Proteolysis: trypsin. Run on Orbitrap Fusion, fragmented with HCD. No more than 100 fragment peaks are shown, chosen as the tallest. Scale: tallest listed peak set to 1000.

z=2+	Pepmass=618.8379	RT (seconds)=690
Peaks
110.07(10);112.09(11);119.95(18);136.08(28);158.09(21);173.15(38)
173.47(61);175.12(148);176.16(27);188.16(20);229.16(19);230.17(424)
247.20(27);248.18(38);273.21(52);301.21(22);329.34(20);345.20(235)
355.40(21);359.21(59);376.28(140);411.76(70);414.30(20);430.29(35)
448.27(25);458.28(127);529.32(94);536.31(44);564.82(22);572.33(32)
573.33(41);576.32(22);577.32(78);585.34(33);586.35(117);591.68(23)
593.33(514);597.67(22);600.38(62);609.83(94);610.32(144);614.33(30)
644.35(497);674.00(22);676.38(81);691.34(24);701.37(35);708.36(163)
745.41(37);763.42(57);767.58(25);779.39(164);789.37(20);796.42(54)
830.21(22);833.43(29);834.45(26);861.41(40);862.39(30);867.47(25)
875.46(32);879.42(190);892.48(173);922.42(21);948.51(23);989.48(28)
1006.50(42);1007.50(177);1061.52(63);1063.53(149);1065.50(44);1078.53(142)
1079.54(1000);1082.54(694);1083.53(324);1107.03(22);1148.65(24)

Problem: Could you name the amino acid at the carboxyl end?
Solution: That is lysine (K).

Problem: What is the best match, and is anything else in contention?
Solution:
- (tmt)-DLAN(deam)GC(cam)K(tmt) (0.99)

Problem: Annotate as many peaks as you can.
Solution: 230.17: whole tag; 345.20: b1; 376.28: y1; 430.29: a2; 458.28: b2; 529.32: b3; 536.31: y2; 593.33: y3; 609.83: parent-H2O^2+; 610.32: parent-NH3^2+; 644.35: b4; 691.34: y4-NH3; 701.37: b5; 708.36: y4; 779.39: y5; 875.46: y6-NH3; 892.48: y6

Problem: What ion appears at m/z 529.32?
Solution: The ion b3 gives the peak at m/z 529.32; it corresponds to the first 3 residues (DLA), charge 1+.

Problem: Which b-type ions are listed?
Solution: b1, b2, b3, b4 and b5.

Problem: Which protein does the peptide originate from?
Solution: Large ribosomal subunit protein uL11 (RPL12, P50884), residues 116 to 122 (shared; other genes: 1).